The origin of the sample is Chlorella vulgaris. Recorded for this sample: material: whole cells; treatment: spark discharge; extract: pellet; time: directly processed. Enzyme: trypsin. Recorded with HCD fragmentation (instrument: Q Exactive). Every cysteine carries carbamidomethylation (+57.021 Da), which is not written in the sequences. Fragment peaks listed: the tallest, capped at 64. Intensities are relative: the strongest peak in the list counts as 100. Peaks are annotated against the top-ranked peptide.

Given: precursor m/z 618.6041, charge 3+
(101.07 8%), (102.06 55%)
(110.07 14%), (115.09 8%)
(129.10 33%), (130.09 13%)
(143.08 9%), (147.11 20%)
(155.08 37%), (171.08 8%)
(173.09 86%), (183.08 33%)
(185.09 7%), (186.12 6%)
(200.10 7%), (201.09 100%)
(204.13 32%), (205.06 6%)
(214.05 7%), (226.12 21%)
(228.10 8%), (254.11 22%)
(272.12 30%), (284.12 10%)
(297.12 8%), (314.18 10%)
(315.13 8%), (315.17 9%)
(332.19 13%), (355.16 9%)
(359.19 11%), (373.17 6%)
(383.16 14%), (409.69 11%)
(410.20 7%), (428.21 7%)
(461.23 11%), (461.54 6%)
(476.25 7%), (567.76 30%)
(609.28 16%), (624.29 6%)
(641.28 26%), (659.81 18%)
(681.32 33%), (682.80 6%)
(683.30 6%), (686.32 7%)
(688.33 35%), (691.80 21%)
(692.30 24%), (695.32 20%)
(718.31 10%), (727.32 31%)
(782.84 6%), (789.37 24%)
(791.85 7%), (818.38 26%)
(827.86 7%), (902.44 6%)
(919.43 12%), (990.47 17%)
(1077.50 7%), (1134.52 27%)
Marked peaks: {"y1 +K": 147.11, "y2 +G": 204.13, "y3 +Q": 332.19, "y4 +E": 461.23, "y5 +Y": 624.29, "y6 +G": 681.32, "y7 +H": 818.38, "y7^2": 409.69, "y8 +T": 919.43, "y9 +A": 990.47, "y10 +S": 1077.50, "y11 +G": 1134.52, "y11^2": 567.76, "y12^2 +M(ox)": 641.28, "y13^2 +T": 691.80, "y14^2 +A": 727.32, "y15^2 +E": 791.85, "b2 +EA": 201.09, "b3 +A": 272.12, "y1-H2O": 129.10, "y1-NH3": 130.09, "y2-H2O": 186.12, "y3-H2O": 314.18, "y3-NH3": 315.17, "y12-CH4SO^2": 609.28, "y13-CH4SO^2": 659.81, "y13-H2O^2": 682.80, "y14-CH4SO^2": 695.32, "y14-H2O^2": 718.31, "y15-H2O^2": 782.84, "b2-H2O": 183.08, "b3-H2O": 254.11, "b4-H2O": 383.16, "a1": 102.06, "a2": 173.09, "AA-CO internal": 115.09, "AA internal": 143.08, "M(ox)G internal": 205.06, "EQG-H2O internal": 297.12, "EQG internal": 315.13, "AEAT internal": 373.17, "imm. Q": 101.07, "imm. H": 110.07, "y13^2 M+1": 692.30}
Candidate sequences:
1. EAAEATM(ox)GSATHGYEQGK	99%
Modifications: oxidation on M7
Matched intensity: 79%
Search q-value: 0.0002
Species: Chlorella vulgaris
Neutral mass: 1852.790 Da